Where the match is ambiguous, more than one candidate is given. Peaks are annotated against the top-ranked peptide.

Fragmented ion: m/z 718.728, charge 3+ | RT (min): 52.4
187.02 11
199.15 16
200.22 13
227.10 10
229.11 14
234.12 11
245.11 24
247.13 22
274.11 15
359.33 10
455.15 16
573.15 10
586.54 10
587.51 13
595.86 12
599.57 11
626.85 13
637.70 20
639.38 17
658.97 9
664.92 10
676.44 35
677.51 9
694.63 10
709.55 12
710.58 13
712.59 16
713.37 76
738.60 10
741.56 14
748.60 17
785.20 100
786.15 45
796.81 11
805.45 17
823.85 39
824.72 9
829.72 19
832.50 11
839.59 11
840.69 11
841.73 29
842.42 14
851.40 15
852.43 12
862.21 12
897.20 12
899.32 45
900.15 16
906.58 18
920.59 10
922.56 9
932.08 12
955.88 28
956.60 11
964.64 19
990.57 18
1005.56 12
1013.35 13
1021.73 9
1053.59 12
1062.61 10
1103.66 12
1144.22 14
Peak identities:
- 199.15: y3++
- 227.10: b2-H2O
- 234.12: y2
- 245.11: b2
- 455.15: b4-H2O
- 595.86: b10++
- 637.70: y16+++
- 639.38: y5
- 738.60: y6
- 785.20: y13++
- 841.73: y14++
- 851.40: y7
- 899.32: y15++
- 906.58: b8-H2O
- 955.88: y16++
- 964.64: y8
- 1013.35: y17++
- 1053.59: b9
Candidate: EDIDLPIKEHLIVELYSK
P(correct): 99%
Lower-ranked matches: none
Modifications: none
Formula: C99H160N22O31
Explained intensity: 37%
Cleavages seen: 12 of 17
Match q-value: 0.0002
Taxon: Ruminiclostridium cellulolyticum
Observed mass: 2153.162 Da
Order taken from the database: P6-E9, E14-L15, S17-K18

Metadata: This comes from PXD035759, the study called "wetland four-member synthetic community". Sample details: organism: Ruminiclostridium cellulolyticum + Desulfovibrio vulgaris + Methanospirillum hungatei + Methanosaeta concilii; strain: H10 + Hildenborough + JF-1 + GP6; material: cells (quad-culture cell pellet); medium: modified VM medium with 10 g/L cellulose. Protease: trypsin. Fragment spectra were generated by HCD and measured on LTQ Orbitrap Elite. The fragment scans are low resolution (about ±0.5 m/z).